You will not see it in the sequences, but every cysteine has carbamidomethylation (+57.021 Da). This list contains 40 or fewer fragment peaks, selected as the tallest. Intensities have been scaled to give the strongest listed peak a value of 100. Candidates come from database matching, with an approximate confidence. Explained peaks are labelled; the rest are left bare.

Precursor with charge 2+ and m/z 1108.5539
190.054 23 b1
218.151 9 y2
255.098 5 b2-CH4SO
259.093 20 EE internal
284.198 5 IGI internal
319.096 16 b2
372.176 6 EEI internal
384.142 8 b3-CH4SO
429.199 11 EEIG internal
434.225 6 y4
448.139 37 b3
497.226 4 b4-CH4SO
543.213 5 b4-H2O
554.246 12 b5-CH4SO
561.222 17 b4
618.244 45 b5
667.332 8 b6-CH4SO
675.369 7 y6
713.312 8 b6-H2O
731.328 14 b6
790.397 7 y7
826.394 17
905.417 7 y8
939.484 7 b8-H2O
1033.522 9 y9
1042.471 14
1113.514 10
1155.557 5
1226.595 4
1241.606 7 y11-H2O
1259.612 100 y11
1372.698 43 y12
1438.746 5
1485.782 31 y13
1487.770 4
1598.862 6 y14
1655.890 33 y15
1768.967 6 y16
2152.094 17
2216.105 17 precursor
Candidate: [Acetyl]-M[Oxidation]EEIGIILPEKDDQITDAK
Probability: 99%
Other possibilities: -
Mods: acetylation on the N-terminus and oxidation on M1
Precursor error: +0.1 ppm
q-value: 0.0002
Protein match: 26S proteasome regulatory subunit 6B (LOC113496212, A0A7E5VS51)
Location: 1-19
Observed mass: 2215.093 Da
Residues the ladder does not order: P9-E10, Q14-I15, T16-D17, A18-K19

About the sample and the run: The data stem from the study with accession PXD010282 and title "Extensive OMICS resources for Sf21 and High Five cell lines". Species listed for the study: Spodoptera frugiperda and Trichoplusia ni. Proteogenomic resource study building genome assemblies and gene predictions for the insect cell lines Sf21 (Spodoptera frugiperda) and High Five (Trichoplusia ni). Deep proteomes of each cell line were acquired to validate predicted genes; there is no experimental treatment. Recorded for this sample: strain: High Five; material: cells; extract: tryptic peptides, high pH reversed-phase prefractionated; method: MaxQuant Andromeda peak list, HCD FTMS. Digestion: trypsin. These are deconvoluted peaks, so an ion of higher charge, the precursor included, can appear at its 1+ m/z.